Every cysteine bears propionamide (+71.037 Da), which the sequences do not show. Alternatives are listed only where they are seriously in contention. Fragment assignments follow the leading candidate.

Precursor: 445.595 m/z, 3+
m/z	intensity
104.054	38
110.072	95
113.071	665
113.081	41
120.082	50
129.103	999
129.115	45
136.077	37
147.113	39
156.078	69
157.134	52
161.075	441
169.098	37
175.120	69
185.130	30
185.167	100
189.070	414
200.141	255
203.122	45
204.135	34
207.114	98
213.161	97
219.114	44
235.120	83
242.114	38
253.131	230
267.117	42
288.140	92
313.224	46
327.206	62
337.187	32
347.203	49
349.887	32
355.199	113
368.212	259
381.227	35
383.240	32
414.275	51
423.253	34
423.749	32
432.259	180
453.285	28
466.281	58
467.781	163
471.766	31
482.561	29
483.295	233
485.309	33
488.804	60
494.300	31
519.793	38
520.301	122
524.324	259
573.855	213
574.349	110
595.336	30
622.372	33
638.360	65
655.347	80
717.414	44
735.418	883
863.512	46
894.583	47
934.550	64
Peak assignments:
156.078: y1 +H
253.131: y2 +P
381.227: y3 +K
638.360: y6 +GSI
735.418: y7 +P
368.212: y7++
863.512: y8 +K
432.259: y8++
934.550: y9 +A
467.781: y9++
524.324: y10++ +L
573.855: y11++ +V
189.070: b2 +GM
288.140: b3 +V
235.120: y2-H2O
717.414: y7-H2O
423.253: y8-H2O++
423.749: y8-NH3++
161.075: a2
157.134: int. LA-CO
185.130: int. LA
185.167: int. VL-CO
200.141: int. AK
213.161: int. VL
242.114: int. PGS
313.224: int. LAK
355.199: int. PGSI
483.295: int. PGSIK
104.054: imm. M
110.072: imm. H
Matches:
#1 GMVLAKPGSIKPH (99%)
Order not fixed by the main ion series: G1-M2, G8-I10

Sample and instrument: This one is from Desulfofundulus sp. TPOSR. Conditions of this sample: strain: TPOSR (DSM 110707); genome: GCF_011393055.1; material: cells; treatment: lactate (20 mM) as electron donor; time: mid-exponential phase. Enzyme: trypsin. Recorded with HCD fragmentation (instrument: Orbitrap Exploris 480).